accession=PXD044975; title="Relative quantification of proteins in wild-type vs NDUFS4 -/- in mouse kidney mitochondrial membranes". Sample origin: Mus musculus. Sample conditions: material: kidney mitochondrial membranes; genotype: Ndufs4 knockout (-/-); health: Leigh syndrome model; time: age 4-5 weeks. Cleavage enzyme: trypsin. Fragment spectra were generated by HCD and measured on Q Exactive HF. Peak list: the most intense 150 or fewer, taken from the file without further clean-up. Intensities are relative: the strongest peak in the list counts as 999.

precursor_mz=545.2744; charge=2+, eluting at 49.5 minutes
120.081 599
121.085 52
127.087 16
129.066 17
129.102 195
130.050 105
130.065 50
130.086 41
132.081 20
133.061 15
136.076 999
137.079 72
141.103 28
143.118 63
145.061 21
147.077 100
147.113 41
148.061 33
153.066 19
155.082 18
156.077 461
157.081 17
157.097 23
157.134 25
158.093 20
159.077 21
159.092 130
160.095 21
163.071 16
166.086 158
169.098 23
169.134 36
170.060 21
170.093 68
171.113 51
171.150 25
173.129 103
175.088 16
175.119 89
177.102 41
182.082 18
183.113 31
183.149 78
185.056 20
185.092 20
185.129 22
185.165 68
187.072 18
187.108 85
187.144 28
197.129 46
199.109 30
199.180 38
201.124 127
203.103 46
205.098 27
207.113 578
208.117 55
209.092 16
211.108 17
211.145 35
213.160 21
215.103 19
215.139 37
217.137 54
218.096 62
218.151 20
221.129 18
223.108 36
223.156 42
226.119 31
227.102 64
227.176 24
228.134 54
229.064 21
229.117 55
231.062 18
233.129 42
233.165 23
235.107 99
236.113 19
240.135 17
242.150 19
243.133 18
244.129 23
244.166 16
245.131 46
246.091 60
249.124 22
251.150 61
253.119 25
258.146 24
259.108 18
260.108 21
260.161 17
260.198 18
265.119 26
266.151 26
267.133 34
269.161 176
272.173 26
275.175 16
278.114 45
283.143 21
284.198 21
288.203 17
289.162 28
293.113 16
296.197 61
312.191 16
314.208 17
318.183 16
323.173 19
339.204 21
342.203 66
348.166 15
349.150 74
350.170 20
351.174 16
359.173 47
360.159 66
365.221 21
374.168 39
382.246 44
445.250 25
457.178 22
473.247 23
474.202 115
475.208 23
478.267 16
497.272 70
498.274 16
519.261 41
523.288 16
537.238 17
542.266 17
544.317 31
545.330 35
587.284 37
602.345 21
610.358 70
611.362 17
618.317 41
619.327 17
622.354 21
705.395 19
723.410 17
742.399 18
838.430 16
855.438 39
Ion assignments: imm Y 136.076, a2 207.113, y1 156.077, y2 269.161, int. NMLD 474.202, b2 235.107, b3 349.150, imm Y+i 137.079, y5 610.358, y4 497.272, int. MLD 360.159, int. LDI 342.203, y2-H2O 251.150, a2+i 208.117, int. NML 359.173, y3 382.246, y7 855.438, int. NMLD+i 475.208, b2+i 236.113, y4-H2O^2 240.135, y1+i 157.081, y5+i 611.362, y4+i 498.274
Proposed sequence: AYNMLDIIH
Estimated probability: 99%
Elemental formula: C49H76N12O14S; Monoisotopic mass: 1088.5325 Da; Precursor mass error: +1.6 ppm; Cleavages seen: 7 of 8; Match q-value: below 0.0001; Order taken from the database: A1-Y2